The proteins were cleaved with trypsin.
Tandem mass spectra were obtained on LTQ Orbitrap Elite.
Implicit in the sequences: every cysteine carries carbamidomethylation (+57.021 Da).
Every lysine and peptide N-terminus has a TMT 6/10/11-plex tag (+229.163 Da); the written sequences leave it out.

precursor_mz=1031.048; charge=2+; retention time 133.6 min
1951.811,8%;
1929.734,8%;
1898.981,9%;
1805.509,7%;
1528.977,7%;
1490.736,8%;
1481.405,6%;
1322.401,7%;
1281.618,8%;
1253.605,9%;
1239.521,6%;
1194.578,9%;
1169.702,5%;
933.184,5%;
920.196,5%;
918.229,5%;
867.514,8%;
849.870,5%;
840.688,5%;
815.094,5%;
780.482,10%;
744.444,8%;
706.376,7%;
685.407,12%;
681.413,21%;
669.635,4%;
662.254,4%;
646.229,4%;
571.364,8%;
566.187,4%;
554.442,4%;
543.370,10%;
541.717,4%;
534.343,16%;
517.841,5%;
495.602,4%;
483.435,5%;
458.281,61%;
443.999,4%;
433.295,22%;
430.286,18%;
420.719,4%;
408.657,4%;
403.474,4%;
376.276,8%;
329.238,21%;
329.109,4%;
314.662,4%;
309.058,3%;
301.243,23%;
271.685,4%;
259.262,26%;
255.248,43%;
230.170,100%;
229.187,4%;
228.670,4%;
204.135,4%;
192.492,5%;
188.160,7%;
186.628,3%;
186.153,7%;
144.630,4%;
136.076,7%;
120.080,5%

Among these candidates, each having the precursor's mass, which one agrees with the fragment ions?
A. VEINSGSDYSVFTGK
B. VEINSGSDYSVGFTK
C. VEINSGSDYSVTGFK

A fits best. Tally of matched b and y ions: 13 for A, 11 for B and 11 for C.

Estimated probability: 0.99
Assignments: 230.170 is cleaved tag; 458.281 is b2; 301.243 is a1; 433.295 is y2; 681.413 is y4; 329.238 is b1; 430.286 is a2; 534.343 is y3; 685.407 is b4; 543.370 is a3; 780.482 is y5; 1194.578 is b9; 1281.618 is b10; 571.364 is b3; 1490.736 is y12; 376.276 is y1; 867.514 is y6; 136.076 is imm Y; 120.080 is imm F